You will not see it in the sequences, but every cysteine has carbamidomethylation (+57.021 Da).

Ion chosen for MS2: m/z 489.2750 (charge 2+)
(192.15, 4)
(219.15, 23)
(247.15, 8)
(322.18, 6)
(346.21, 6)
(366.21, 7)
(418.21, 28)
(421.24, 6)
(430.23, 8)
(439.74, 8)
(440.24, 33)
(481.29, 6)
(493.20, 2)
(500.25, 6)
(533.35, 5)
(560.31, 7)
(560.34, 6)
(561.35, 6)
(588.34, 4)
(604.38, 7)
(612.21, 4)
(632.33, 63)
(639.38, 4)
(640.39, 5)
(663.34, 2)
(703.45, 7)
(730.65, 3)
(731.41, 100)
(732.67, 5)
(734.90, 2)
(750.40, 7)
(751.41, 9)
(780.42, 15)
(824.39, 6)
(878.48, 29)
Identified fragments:
418.21,y4+
632.33,y5+ +K[hydroxyisobutyryl]
731.41,y6+ +V
366.21,y6++
878.48,y7+ +F
439.74,y7++
346.21,b3+ +VFV
560.34,b4+ +K[hydroxyisobutyryl]
219.15,a2+
Proposed sequence: VFVK[hydroxyisobutyryl]AGDR [good, 90%]
PTMs: hydroxyisobutyrylation on K4 | Mass error: +1.3 ppm | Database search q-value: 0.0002 | From protein: Methylcrotonoyl-CoA carboxylase subunit alpha, mitochondrial (Mccc1, Q99MR8) | Residues: 656-663 | Species: Mus musculus | Precursor neutral mass: 976.535 Da

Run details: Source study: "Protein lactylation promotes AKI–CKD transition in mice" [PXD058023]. This one is from Mus musculus. Sample details: material: kidney. Digestion protease: trypsin. Spectra were acquired on timsTOF Pro. Fragments with a clear isotope pattern were recalculated as singly charged ions.